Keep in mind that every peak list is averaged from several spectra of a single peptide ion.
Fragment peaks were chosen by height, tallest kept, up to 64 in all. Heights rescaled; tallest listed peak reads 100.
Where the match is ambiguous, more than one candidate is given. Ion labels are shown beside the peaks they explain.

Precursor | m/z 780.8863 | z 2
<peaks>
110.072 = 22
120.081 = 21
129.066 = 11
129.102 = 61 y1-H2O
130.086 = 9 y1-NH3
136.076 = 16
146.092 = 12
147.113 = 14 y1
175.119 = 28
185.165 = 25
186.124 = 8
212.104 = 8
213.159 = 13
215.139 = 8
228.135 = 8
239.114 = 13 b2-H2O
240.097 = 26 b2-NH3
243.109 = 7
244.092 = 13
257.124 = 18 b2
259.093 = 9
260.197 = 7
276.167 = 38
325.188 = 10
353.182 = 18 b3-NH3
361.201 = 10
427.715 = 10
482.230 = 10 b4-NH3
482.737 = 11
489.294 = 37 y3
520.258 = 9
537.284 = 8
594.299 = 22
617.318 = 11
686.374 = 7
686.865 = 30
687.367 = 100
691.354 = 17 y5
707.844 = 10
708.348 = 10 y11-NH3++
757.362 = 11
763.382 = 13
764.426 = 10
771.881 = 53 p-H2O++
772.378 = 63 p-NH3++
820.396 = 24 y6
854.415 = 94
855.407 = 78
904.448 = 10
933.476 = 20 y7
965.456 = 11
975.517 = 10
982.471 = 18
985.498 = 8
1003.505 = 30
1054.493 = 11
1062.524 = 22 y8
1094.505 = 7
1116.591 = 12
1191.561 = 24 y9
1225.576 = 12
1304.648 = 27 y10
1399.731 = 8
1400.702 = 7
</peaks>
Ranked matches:
1. QQLEELESDWRK (confidence 0.99)
Modified residues: none
Theoretical neutral mass: 1559.7580 Da
Share of listed intensity explained: 36%
Bond coverage: 8 of 11
Protein: Regulatory ATPase RavA (ravA, P31473)
Residues: 448-459
Protein's organism: Escherichia coli
Order not shown by the fragments: S8-D9, W10-R11

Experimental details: organism=Escherichia coli. Spectra were acquired by HCD fragmentation.